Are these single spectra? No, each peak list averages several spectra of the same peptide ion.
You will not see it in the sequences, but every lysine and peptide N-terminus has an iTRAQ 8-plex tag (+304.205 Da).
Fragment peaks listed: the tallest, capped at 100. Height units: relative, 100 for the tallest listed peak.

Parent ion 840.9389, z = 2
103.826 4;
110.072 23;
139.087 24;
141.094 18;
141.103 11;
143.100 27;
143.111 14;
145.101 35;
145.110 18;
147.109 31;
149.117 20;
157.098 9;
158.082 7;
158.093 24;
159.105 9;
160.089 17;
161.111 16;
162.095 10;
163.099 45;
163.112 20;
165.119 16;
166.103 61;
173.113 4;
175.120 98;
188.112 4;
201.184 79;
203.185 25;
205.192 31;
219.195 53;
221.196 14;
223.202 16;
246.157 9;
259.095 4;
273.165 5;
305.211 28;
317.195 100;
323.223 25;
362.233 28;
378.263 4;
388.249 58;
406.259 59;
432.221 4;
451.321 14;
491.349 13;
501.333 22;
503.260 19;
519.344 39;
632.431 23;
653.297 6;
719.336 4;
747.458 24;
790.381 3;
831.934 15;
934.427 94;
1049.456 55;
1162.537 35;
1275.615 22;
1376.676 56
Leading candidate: TIIN(deam)GSASEADAAR 0.99
Modifications: deamidation on N4
Formula: C62[13C]7H117N20[15N]O27
Theoretical neutral mass: 1679.8633 Da
Backbone bonds with an ion: 11 of 13
Protein's organism: Escherichia coli
What each peak is: 317.195 = y3 | 175.120 = y1 | 934.427 = y10 | 406.259 = b1 | 1049.456 = y11 | 519.344 = b2 | 1162.537 = y12 | 305.211 = whole tag | 158.093 = y1-NH3 | 747.458 = b4 | 632.431 = b3 | 501.333 = b2-H2O | 1275.615 = y13 | 503.260 = y5 | 831.934 = parent-H2O 2+ | 491.349 = a2 | 246.157 = y2 | 432.221 = y4 | 378.263 = a1 | 719.336 = y7 | 790.381 = y8

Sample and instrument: Taxonomy: Escherichia coli. MS2 fragmentation method: HCD.